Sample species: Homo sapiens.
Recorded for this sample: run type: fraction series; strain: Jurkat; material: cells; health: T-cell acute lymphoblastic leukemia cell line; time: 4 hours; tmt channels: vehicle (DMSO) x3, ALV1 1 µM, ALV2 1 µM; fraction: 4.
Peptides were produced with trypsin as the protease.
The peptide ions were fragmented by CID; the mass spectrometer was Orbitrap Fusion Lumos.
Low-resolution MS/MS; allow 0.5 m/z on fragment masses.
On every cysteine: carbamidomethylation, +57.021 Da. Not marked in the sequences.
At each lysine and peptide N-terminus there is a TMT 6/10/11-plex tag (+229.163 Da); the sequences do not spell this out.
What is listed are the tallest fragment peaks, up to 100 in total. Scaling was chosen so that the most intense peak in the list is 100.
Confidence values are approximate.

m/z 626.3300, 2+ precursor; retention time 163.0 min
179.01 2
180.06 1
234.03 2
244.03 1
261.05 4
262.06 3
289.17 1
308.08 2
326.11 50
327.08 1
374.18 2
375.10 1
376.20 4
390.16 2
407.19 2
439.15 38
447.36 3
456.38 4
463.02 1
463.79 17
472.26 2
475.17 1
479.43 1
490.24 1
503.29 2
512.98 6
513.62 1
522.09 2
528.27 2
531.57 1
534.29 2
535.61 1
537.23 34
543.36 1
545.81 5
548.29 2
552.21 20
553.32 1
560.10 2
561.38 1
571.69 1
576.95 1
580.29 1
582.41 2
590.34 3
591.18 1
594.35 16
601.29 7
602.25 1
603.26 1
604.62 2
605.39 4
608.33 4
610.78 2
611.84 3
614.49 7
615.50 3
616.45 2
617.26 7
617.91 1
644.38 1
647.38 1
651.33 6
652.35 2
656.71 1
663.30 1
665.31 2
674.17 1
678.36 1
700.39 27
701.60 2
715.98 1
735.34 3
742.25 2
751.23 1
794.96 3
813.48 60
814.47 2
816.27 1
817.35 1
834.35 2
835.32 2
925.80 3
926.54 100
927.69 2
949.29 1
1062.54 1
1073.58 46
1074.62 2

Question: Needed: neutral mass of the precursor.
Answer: A neutral mass of 1250.645 Da follows from (m/z − 1.00728) × 2.

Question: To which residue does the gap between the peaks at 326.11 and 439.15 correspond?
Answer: The gap comes to 113.04. The residue that fits is leucine or isoleucine (L/I), residue mass 113.08.

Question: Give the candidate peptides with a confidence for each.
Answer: ELEVLLM(+15.99)C
Confidence: 0.99

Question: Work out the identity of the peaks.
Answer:
926.54: b6
813.48: b5
326.11: y2
1073.58: b7
439.15: y3
700.39: b4
552.21: y4
601.29: b3
617.26: precursor-H2O++
651.33: y5
179.01: y1
1074.62: b7 isotope
927.69: b6 isotope
814.47: b5 isotope
652.35: y5 isotope
553.32: y4 isotope
602.25: b3 isotope